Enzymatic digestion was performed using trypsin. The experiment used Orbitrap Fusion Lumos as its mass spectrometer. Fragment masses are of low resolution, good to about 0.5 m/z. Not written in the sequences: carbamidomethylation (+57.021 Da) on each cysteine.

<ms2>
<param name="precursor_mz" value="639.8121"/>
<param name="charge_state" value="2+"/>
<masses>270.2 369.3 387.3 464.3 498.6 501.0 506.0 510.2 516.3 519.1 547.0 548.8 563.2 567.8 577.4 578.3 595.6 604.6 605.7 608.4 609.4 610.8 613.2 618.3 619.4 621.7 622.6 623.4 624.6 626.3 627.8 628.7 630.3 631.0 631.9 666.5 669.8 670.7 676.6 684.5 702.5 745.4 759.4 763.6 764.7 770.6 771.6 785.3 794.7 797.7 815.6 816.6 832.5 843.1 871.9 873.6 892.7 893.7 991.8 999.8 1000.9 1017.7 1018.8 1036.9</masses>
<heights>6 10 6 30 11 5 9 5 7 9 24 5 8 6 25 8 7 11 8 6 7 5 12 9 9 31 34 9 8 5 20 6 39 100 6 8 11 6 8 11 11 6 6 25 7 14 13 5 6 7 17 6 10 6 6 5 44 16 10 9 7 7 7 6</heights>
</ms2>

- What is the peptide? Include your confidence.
  DATVESVLDSSR
Confidence in the match: very high

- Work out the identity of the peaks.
  270.2: b3-18, 369.3: b4-18, 387.3: b4, 464.3: y4, 498.6: b5-18, 516.3: b5, 547.0: y10^2, 577.4: y5, 578.3: y5 isotope, 631.0: parent-18^2, 676.6: y6, 684.5: b7-18, 702.5: b7, 763.6: y7, 764.7: y7 isotope, 797.7: b8-18, 815.6: b8, 816.6: b8 isotope, 892.7: y8, 893.7: y8 isotope, 991.8: y9, 999.8: b10-18, 1000.9: b10-18 isotope, 1017.7: b10

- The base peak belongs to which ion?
  m/z 631.0 corresponds to parent-18^2, i.e. the whole peptide after loss of water.

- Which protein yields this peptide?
  NECAP PHear domain-containing protein (SELMODRAFT_124794, D8RE88), residues 85 to 96.

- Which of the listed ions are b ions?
  b4, b5, b7, b8 and b10.